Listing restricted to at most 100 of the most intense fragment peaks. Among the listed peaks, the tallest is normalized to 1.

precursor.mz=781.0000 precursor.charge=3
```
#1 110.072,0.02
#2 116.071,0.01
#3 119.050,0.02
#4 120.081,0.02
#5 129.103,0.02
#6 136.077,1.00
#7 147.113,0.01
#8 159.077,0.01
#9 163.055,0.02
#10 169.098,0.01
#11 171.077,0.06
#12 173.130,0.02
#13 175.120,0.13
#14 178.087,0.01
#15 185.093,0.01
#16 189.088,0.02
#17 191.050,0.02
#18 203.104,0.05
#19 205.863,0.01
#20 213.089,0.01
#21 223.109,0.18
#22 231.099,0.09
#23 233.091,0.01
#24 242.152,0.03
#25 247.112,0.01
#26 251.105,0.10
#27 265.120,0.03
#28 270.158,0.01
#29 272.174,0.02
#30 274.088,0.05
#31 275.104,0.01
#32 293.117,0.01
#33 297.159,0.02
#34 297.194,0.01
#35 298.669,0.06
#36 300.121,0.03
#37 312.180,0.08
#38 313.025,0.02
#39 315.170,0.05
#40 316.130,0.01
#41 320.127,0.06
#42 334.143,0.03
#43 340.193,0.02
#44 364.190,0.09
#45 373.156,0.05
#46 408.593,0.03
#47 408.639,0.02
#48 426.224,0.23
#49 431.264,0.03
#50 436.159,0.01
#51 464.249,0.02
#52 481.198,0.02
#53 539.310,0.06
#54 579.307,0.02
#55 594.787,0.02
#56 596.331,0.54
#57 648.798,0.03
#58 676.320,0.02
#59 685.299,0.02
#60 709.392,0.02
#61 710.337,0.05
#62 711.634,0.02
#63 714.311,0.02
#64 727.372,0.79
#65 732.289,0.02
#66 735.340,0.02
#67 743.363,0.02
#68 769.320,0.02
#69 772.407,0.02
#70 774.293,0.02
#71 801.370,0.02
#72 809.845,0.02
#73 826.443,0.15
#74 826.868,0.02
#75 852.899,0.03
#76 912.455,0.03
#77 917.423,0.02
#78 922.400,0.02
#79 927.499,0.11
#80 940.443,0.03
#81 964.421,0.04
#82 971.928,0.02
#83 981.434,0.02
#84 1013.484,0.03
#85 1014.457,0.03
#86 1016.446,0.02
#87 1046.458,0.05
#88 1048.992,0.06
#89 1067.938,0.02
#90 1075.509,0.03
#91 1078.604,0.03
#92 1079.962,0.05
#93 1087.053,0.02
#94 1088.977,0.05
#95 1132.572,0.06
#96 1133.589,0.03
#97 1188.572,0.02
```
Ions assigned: 175.120: y1 +R | 312.180: y2 +H | 426.224: y3 +N | 539.310: y4 +I | 270.158: y4^2+ | 596.331: y5 +G | 298.669: y5^2+ | 727.372: y6 +M | 364.190: y6^2+ | 826.443: y7 +V | 927.499: y8 +T | 464.249: y8^2+ | 1188.572: y10 +TC[Carbamidomethyl] | 594.787: y10^2+ | 579.307: y5-NH3 | 159.077: internal GT | 171.077: internal ST-H2O | 189.088: internal ST | 203.104: internal TE-CO | 213.089: internal TE-H2O | 223.109: internal YS-CO | 231.099: internal TE | 251.105: internal YS | 265.120: internal EY-CO | 275.104: internal EY-H2O | 293.117: internal EY | 481.198: internal YSTE | 110.072: H immonium | 136.077: Y immonium
Rank 1: [Acetyl]-C[Carbamidomethyl]YSTEYSYGTC[Carbamidomethyl]TVMGINHR
ID confidence: almost certain, 99%
Alternative assignments: nothing close
Mods: acetylation on the N-terminus, carbamidomethylation on C1 and carbamidomethylation on C11
Calculated mass: 2339.9609 Da
Precursor mass error: +7.4 ppm
Matched intensity: 69%
Protein: Defensin-6 (DEFA6, Q01524)
Observed mass: 2339.978 Da

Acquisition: Organism: Homo sapiens. Fragmentation was done with HCD.